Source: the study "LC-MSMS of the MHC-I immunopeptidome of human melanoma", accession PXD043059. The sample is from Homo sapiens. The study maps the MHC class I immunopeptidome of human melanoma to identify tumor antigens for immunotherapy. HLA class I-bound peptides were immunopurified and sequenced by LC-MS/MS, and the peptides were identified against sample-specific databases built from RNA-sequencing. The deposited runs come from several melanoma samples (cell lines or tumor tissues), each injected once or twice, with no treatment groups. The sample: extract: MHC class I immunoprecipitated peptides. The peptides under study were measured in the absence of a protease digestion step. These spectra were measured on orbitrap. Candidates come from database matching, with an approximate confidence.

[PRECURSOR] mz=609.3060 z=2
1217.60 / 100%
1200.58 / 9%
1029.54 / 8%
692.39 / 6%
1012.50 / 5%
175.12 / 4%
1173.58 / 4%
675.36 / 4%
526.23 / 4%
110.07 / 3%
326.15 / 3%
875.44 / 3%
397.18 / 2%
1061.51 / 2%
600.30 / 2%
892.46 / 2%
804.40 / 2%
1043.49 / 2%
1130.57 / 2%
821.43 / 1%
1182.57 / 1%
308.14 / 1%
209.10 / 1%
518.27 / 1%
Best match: STHAEPYTRR
How sure: high, 99%
Elemental formula: C51H80N18O17; Monoisotopic mass: 1216.5949 Da; Precursor mass error: +2.1 ppm; Explained intensity: 85%; Cleavages seen: 5 of 9; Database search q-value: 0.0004; Organism: Homo sapiens; Observed mass: 1216.597 Da
Peak annotations: 1217.60: precursor | 692.39: y5 | 1012.50: y8-17 | 175.12: y1 | 675.36: y5-17 | 526.23: b5 | 110.07: imm(H) | 326.15: b3 | 875.44: y7-17 | 397.18: b4 | 600.30: precursor-18^2 | 892.46: y7 | 804.40: y6-17 | 1043.49: b9 | 1130.57: y9 | 821.43: y6 | 308.14: b3-18 | 518.27: internal PYTR